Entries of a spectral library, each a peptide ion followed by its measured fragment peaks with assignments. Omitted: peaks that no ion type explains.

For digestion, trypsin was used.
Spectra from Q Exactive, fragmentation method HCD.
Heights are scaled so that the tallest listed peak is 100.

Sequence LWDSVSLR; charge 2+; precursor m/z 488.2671
* 72.081 29 = imm. V
* 86.097 100 = imm. L/I
* 88.040 4 = imm. D
* 159.091 13 = imm. W
* 173.128 3 = internal-SL-CO
* 175.119 12 = y1
* 201.123 6 = internal-SL
* 272.175 16 = a2
* 300.170 5 = b2
* 358.209 3 = y3-NH3
* 375.235 4 = y3
* 561.335 15 = y5
* 676.362 33 = y6
* 862.442 6 = y7
Match confidence: 0.98